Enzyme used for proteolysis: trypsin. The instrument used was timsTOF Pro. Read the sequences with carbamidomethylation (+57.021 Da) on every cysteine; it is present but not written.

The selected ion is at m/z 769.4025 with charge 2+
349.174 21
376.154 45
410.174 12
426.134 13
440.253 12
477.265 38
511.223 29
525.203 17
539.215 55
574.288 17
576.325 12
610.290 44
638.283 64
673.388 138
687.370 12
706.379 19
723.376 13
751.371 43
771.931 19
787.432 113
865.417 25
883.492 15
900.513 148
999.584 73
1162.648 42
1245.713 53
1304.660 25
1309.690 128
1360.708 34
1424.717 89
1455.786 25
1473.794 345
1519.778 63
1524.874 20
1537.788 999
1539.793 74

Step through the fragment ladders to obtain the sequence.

Precursor m/z 769.4025, charge 2+, neutral mass 1536.790 Da.

y series read C-terminus first; origin at water plus a proton (19.018):
y 349.174: +330.156 = residues not identified by this step
y 477.265: +128.091 = K
y 576.325: +99.060 = V
y 673.388: +97.063 = P
y 787.432: +114.044 = N
y 900.513: +113.081 = L/I
y 999.584: +99.071 = V
y 1162.648: +163.064 = Y
y 1309.690: +147.042 = M(+15.99)
y 1424.717: +115.027 = D
Last y ion to MH+: 113.08 = L/I

b ions in order from the N-terminus, measured from a proton (1.007):
b 376.154: +375.147 = residues not identified by this step
b 539.215: +163.061 = Y
b 638.283: +99.068 = V
b 751.371: +113.088 = L/I
b 865.417: +114.046 = N
b 1304.660: +439.243 = residues not identified by this step
MH+ less water exceeds the last b ion by 215.13, corresponding to maybe K + S; order not shown

Across the two ladders, b 1304.660 to the complement of y 349.174: 115.03 = D

Putting the steps together: LDM[+15.9949]YVLNPVKD(215.13 Da). This is not a full sequence. Leu and Ile weigh the same, so both are written L.

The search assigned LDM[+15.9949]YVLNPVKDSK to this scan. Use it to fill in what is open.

215.13 Da is SK, whose residues add up to 215.127.
The peptide's calculated mass is 1536.786 Da.

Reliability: 99%
Annotation: 1537.79: parent; 900.51: y8; 673.39: y6; 1309.69: y11; 787.43: y7; 1424.72: y12; 999.58: y9; 638.28: b5; 539.22: b4; 376.15: b3; 610.29: a5; 751.37: b6; 1162.65: y10; 477.27: y4; 1360.71: y12-64; 511.22: a4; 865.42: b7; 1304.66: b11; 349.17: y3; 574.29: b5-64; 525.20: internal-DM[+15.9949]YV; 883.49: y8-17; 723.38: a6; 426.13: internal-DM[+15.9949]Y; 440.25: internal-PVKD; 576.33: y5; 687.37: b6-64; 410.17: internal-M[+15.9949]YV